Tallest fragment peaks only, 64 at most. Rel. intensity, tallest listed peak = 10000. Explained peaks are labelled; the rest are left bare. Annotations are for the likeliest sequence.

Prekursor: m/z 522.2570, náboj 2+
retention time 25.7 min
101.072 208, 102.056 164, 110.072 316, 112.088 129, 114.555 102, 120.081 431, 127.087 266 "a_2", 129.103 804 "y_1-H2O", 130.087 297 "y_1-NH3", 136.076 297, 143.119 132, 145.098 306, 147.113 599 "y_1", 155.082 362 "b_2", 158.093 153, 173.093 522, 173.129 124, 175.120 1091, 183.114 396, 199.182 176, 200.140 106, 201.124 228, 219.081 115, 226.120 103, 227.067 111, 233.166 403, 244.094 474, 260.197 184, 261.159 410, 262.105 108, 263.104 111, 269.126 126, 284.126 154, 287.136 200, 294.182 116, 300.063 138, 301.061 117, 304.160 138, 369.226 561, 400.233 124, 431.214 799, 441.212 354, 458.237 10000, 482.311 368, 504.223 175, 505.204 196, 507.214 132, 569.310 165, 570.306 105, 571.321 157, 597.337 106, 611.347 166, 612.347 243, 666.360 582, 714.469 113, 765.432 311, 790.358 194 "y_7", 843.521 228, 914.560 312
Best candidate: GPVDDINADK
Chance of being right: 0.90
Monoisotopic mass: 1042.4931 Da; Bonds covered: 3 of 9; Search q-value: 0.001; Taxon: Homo sapiens

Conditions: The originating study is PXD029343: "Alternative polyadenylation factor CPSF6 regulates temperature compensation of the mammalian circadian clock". Species sampled: Homo sapiens. Conditions of this sample: strain: U-2 OS; material: cells. Digested with trypsin. Data were collected with HCD fragmentation on Q Exactive HF.